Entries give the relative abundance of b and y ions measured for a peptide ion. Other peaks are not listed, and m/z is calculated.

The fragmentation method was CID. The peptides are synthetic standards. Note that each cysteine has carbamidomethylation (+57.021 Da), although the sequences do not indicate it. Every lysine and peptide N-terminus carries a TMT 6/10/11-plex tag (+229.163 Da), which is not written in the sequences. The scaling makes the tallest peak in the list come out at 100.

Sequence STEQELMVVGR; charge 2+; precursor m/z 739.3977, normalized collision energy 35
1) (232.14 4) (y2)
2) (317.20 16) (b1)
3) (331.21 9) (y3)
4) (402.23 13) (y7++)
5) (418.25 9) (b2)
6) (430.28 11) (y4)
7) (530.78 2) (y9++)
8) (547.29 43) (b3)
9) (561.32 16) (y5)
10) (674.40 66) (y6)
11) (675.35 40) (b4)
12) (803.44 23) (y7)
13) (804.39 100) (b5)
14) (917.48 68) (b6)
15) (931.50 52) (y8)
16) (1048.52 62) (b7)
17) (1060.55 18) (y9)
18) (1147.59 42) (b8)
19) (1161.59 31) (y10)
20) (1246.66 16) (b9)
21) (1303.68 18) (b10)

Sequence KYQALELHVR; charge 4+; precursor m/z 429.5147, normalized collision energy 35
1) (175.12 6) (y1)
2) (206.13 20) (y3++)
3) (262.67 30) (y4++)
4) (274.19 23) (y2)
5) (279.84 1) (y7+++)
6) (294.22 4) (b1++)
7) (327.19 2) (y5++)
8) (375.75 10) (b2++)
9) (383.73 15) (y6++)
10) (411.25 45) (y3)
11) (419.25 1) (y7++)
12) (439.78 27) (b3++)
13) (475.30 74) (b4++)
14) (481.29 10) (b8+++)
15) (514.31 3) (b9+++)
16) (524.33 26) (y4)
17) (531.84 52) (b5++)
18) (564.81 1) (y9++)
19) (587.43 2) (b1)
20) (596.36 100) (b6++)
21) (652.90 19) (b7++)
22) (653.37 43) (y5)
23) (766.46 3) (y6)

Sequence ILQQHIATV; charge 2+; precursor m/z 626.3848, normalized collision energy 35
1) (343.25 2) (b1)
2) (403.26 3) (y4)
3) (425.26 79) (b5++)
4) (456.34 1) (b2)
5) (481.80 87) (b6++)
6) (517.32 100) (b7++)
7) (540.31 3) (y5)
8) (567.85 49) (b8++)
9) (584.40 3) (b3)
10) (712.46 13) (b4)
11) (849.51 13) (b5)
12) (909.52 1) (y8)
13) (962.60 3) (b6)

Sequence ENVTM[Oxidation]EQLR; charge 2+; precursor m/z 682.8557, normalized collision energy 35
1) (288.20 6) (y2)
2) (359.21 66) (b1)
3) (397.20 2) (y6++)
4) (416.26 100) (y3)
5) (446.73 10) (y7++)
6) (473.26 29) (b2)
7) (545.30 18) (y4)
8) (572.32 70) (b3)
9) (673.37 93) (b4)
10) (692.34 5) (y5)
11) (793.39 48) (y6)
12) (820.41 19) (b5)
13) (892.46 15) (y7)
14) (949.45 55) (b6)
15) (1006.50 54) (y8)
16) (1077.51 29) (b7)
17) (1190.59 45) (b8)